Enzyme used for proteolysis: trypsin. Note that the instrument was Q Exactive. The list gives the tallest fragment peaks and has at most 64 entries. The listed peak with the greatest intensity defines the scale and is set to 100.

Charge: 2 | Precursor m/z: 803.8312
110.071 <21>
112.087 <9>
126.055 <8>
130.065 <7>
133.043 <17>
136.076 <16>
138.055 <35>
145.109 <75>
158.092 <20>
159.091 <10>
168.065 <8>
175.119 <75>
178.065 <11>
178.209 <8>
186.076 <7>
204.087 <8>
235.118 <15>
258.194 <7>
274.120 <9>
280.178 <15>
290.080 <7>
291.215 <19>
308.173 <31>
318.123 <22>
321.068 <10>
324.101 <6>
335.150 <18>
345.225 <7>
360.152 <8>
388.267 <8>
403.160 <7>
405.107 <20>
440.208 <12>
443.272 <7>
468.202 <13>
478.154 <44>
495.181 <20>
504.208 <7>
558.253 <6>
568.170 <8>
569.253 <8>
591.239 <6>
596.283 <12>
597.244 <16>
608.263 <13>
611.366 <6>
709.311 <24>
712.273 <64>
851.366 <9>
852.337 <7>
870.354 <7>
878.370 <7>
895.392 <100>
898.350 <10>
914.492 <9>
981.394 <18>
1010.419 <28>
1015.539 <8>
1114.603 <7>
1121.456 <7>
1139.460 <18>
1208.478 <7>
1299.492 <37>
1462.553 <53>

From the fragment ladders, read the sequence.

Charge 2+ and m/z 803.8312 put the neutral mass of the precursor at 1605.648 Da.

y ions in order from the C-terminus, measured from water plus a proton (19.018):
y1 175.119: +156.101 = R
y2 335.150: +160.031 = C(+57.02)
y3 495.181: +160.031 = C(+57.02)
y4 608.263: +113.082 = L/I
y5 709.311: +101.048 = T
y6 895.392: +186.081 = W
y7 1010.419: +115.027 = D
y8 1139.460: +129.041 = E
y9 1299.492: +160.032 = C(+57.02)
Subtracting the last y ion from MH+: 307.16 = Y with the terminal +144.10

The b series goes from the N-terminus, and its starting value is a proton (1.007):
b1 308.173: +307.166 = Y with the terminal +144.10
b2 468.202: +160.029 = C(+57.02)
b3 597.244: +129.042 = E
b4 712.273: +115.029 = D
b5 898.350: +186.077 = W

The matched peptide is [+144.1021]-YC[+57.0215]EDWTIC[+57.0215]C[+57.0215]R, calculated mass 1605.650 Da. Caveat: nothing in these steps tells L from I.

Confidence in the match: 99%
Fragment matches: y6 at 895.39, y1 at 175.12, whole tag at 145.11, b4 at 712.27, y3-NH3 at 478.15, y9 at 1299.49, b1 at 308.17, y7 at 1010.42, y5 at 709.31, y2-NH3 at 318.12, int(C[+57.0215]ED) at 405.11, y3 at 495.18, y1-NH3 at 158.09, y2 at 335.15, b6-H2O at 981.39, y8 at 1139.46, imm C(cam) at 133.04, imm Y at 136.08, b3 at 597.24, a1 at 280.18, y4 at 608.26, b2 at 468.20, a2 at 440.21, imm W at 159.09, b5 at 898.35, int(C[+57.0215]C[+57.0215]) at 321.07, imm R-NH3 at 112.09, int(IC[+57.0215]) at 274.12, a3 at 569.25, a5 at 870.35, y6-NH3 at 878.37, y8-H2O at 1121.46, int(C[+57.0215]E) at 290.08, int(DWT) at 403.16, y4-NH3 at 591.24